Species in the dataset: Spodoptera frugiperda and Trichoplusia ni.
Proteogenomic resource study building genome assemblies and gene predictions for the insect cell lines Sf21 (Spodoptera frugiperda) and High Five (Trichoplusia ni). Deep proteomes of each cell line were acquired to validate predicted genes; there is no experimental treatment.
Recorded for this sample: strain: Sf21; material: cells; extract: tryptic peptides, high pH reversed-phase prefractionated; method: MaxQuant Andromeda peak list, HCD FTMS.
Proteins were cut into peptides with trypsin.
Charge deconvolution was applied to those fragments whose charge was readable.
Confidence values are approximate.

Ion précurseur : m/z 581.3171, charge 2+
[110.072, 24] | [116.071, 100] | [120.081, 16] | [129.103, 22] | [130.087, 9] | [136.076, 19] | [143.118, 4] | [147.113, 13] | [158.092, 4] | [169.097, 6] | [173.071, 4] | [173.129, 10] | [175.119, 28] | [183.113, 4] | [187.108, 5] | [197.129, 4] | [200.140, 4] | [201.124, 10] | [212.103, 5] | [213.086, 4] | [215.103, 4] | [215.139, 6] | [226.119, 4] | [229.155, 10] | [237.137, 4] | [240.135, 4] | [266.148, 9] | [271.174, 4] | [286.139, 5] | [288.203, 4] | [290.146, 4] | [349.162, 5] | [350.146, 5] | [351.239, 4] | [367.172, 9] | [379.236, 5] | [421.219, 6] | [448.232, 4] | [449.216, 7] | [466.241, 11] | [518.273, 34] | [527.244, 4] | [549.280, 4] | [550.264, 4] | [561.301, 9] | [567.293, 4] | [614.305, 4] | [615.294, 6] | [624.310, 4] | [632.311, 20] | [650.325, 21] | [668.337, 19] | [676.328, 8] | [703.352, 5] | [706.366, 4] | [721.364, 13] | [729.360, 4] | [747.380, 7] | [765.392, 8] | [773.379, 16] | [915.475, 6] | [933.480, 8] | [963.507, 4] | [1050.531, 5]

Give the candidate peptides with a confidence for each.
#1 QTHVTTPPALP (very high)

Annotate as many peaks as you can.
imm H (110.072); y1 (116.071); PA internal (169.097); VT-CO internal (173.129); VT-H2O internal (183.113); VT internal (201.124); b2-H2O (212.103); b2-NH3 (213.086); y2 (229.155); HV internal (237.137); PPA internal (266.148); b3-H2O (349.162); b3-NH3 (350.146); b3 (367.172); y4-H2O (379.236); b4-H2O (448.232); b4-NH3 (449.216); b4 (466.241); b5-H2O (549.280); b5-NH3 (550.264); b5 (567.293); b6-H2O (650.325); b6 (668.337); b7-H2O (747.380); b7 (765.392); b9-H2O (915.475); b9 (933.480)

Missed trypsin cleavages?
It has none.

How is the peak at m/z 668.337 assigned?
m/z 668.337, ion b6, the first 6 residues (QTHVTT), charge 1+.

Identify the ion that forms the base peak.
The peak at m/z 116.071 is assigned to y1, which represents the last residue (P), charge 1+.